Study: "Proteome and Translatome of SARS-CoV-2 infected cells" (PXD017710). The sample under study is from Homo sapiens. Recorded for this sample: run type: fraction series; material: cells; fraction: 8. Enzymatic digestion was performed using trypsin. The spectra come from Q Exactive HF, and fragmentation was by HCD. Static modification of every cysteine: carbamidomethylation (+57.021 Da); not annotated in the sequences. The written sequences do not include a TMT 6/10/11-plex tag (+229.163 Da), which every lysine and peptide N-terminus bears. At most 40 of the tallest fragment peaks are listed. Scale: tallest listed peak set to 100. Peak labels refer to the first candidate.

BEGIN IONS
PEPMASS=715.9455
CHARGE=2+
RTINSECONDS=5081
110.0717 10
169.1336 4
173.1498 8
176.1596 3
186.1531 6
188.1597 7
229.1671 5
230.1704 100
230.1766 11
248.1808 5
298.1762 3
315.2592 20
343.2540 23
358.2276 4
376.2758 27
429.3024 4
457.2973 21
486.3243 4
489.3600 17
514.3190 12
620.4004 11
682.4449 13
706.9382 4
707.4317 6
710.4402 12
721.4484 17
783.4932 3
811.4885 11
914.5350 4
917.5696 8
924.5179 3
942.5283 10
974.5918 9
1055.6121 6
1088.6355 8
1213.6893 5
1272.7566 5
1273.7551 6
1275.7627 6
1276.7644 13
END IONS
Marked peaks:
mz,ion
376.28,y1
489.36,y2
620.40,y3
721.45,y4
917.57,y6
974.59,y7
1088.64,y8
343.25,b1
457.30,b2
514.32,b3
710.44,b5
811.49,b6
942.53,b7
1055.61,b8
924.52,b7-18
315.26,a1
429.30,a2
486.32,a3
682.44,a5
783.49,a6
914.54,a7
706.94,prec-18^2
707.43,prec-17^2
298.18,internal PVT
230.17,intact tag
Proposed sequence: LNGPVTMLK
Estimated confidence: secure
Modifications: only the fixed ones
Formula: C59[13C]8H117N13[15N]2O16S
Monoisotopic mass: 1429.8733 Da
Intensity explained: 79%
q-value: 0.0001
From protein: Polypeptide N-acetylgalactosaminyltransferase 1 (GALNT1, Q10472)
Organism: Homo sapiens